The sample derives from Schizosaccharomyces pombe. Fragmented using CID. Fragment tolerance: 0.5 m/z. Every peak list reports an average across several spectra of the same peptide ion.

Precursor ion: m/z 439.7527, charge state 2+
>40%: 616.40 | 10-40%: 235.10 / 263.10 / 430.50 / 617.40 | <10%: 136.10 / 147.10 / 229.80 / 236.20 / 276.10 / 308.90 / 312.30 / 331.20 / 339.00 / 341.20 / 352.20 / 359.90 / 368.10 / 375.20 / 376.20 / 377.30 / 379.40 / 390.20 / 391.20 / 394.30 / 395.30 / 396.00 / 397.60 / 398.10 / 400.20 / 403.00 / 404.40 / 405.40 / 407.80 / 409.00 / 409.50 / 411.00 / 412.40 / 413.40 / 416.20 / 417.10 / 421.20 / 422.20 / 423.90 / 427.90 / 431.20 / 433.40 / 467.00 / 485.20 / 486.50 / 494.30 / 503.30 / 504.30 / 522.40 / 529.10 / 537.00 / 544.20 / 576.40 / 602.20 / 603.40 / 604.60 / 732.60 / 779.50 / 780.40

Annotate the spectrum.
375.20 y3 +VEK | 503.30 y4 +Q | 616.40 y5 +I | 779.50 y6 +Y | 263.10 b2 +VY | 376.20 b3 +I | 504.30 b4 +Q | 235.10 a2 | 430.50 precursor-H2O 2+ | 136.10 imm Y | 617.40 y5 M+1 | 780.40 y6 M+1

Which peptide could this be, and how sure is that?
VYIQVEK, probability 99%

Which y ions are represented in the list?
y3, y4, y5 and y6.

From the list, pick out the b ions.
b2, b3 and b4.

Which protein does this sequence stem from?
Uncharacterized protein UNK4,15 (SPAC2E11.15, O14080), residues 116 to 122.